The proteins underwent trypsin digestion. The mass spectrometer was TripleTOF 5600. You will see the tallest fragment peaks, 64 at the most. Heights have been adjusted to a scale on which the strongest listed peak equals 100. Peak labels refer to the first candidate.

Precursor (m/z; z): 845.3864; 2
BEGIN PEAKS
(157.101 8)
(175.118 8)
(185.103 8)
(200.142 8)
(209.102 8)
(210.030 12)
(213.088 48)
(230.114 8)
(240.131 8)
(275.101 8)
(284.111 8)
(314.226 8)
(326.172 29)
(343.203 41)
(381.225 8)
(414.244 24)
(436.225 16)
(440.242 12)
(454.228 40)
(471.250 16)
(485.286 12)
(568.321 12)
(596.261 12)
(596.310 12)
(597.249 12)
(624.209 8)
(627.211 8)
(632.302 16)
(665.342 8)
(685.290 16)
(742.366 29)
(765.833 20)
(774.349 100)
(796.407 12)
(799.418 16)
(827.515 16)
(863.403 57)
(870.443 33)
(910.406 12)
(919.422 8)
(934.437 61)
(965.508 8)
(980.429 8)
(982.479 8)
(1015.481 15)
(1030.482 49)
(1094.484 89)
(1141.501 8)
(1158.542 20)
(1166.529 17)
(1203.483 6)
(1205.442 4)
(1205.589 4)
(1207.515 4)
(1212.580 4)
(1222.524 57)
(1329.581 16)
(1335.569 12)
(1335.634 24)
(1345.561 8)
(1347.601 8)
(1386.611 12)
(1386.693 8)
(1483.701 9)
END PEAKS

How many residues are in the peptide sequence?
17 residues long.

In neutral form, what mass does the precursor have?
In daltons, 1688.758, from (m/z − 1.00728) × 2.

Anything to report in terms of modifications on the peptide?
Yes, list carbamidomethylation on C7 and oxidation on M13.

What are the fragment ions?
y1 = 175.12, y3 = 343.20, y4 = 414.24, y9 = 863.40, y10 = 934.44, y11 = 1094.48, y12 = 1222.52, y13 = 1335.63, y15^2 = 774.35, b3 = 240.13, b6 = 596.31, y6-64 = 568.32, y10-64 = 870.44, y15-17^2 = 765.83, internal PD = 213.09, internal PDL = 326.17, internal PDLQ = 454.23, internal PDLQC(cam)A = 685.29

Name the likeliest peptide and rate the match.
AAPDLQC(cam)AGSSAM(ox)APAR, 99%

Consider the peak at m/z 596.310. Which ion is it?
For m/z 596.310, the assignment is b6: the first 6 residues (AAPDLQ), charge 1+.

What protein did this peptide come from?
Triosephosphate isomerase (A0A8D1F0W1), residues 26 to 42; number of other genes with the same peptide: 2.